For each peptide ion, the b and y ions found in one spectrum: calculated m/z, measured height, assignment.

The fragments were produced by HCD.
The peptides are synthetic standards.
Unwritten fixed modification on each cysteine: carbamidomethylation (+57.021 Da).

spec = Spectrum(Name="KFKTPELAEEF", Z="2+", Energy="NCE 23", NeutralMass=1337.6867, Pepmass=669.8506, peak_list={
    166.086: (250, "y1"),
    295.129: (125, "y2"),
    404.266: (125, "b3"),
    424.171: (62, "y3"),
    505.313: (125, "b4"),
    522.790: (250, "b9^2"),
    587.311: (999, "b10^2"),
    834.388: (187, "y7"),
    844.493: (187, "b7"),
    915.530: (187, "b8"),
    1044.572: (375, "b9"),
    1063.531: (187, "y9"),
    1173.615: (125, "b10"),
    1210.599: (125, "y10")
})

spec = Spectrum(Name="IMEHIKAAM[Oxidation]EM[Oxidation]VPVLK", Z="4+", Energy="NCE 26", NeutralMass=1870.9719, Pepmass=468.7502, peak_list={
    147.113: (210, "y1"),
    228.663: (240, "y4^2"),
    245.132: (40, "b2"),
    260.197: (200, "y2"),
    359.265: (70, "y3"),
    390.860: (100, "b10^3"),
    439.872: (380, "b11^3"),
    456.318: (999, "y4"),
    500.276: (120, "y13^3"),
    505.245: (30, "b13^3"),
    511.233: (20, "b4"),
    521.265: (30, "b9^2"),
    543.290: (140, "y14^3"),
    555.386: (180, "y5"),
    585.786: (490, "b10^2"),
    586.970: (450, "y15^3"),
    624.317: (70, "b5"),
    624.838: (70, "y11^2"),
    659.304: (360, "b11^2"),
    708.838: (250, "b12^2"),
    749.910: (40, "y13^2"),
    806.898: (30, "b14^2")
})

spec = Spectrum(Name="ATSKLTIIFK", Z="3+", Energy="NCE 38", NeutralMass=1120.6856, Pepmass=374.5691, peak_list={
    147.113: (789, "y1"),
    173.092: (120, "b2"),
    204.136: (20, "y3^2"),
    294.181: (999, "y2"),
    388.219: (20, "b4"),
    407.265: (300, "y3"),
    501.303: (60, "b5"),
    520.349: (70, "y4"),
    602.351: (40, "b6"),
    621.397: (110, "y5"),
    734.481: (100, "y6"),
    862.576: (10, "y7")
})

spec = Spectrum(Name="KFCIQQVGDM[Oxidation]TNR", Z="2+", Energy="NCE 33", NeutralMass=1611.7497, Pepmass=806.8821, peak_list={
    175.119: (560, "y1"),
    276.171: (512, "b2"),
    289.162: (341, "y2"),
    390.210: (244, "y3"),
    436.201: (658, "b3"),
    537.245: (536, "y4"),
    549.285: (366, "b4"),
    652.272: (146, "y5"),
    677.344: (244, "b5"),
    709.293: (999, "y6"),
    742.835: (73, "y12^2"),
    805.403: (219, "b6"),
    808.362: (682, "y7"),
    904.471: (219, "b7"),
    936.420: (512, "y8"),
    1064.479: (585, "y9"),
    1076.519: (146, "b9"),
    1177.563: (244, "y10"),
    1337.594: (219, "y11"),
    1484.662: (73, "y12")
})

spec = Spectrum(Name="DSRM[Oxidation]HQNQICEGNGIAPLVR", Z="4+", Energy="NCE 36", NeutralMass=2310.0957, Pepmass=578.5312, peak_list={
    175.119: (240, "y1"),
    203.066: (20, "b2"),
    242.666: (300, "y4^2"),
    274.187: (100, "y2"),
    278.184: (50, "y5^2"),
    359.167: (20, "b3"),
    386.164: (50, "b6^2"),
    387.271: (170, "y3"),
    443.185: (120, "b7^2"),
    484.324: (979, "y4"),
    507.215: (599, "b8^2"),
    548.560: (90, "b14^3"),
    555.361: (999, "y5"),
    563.757: (250, "b9^2"),
    643.262: (90, "b5"),
    643.772: (110, "b10^2"),
    668.445: (60, "y6"),
    708.293: (120, "b11^2"),
    725.467: (120, "y7"),
    736.804: (50, "b12^2"),
    771.320: (80, "b6"),
    793.825: (50, "b13^2"),
    822.336: (190, "b14^2"),
    885.363: (40, "b7"),
    1013.422: (40, "b8"),
    1126.506: (90, "b9")
})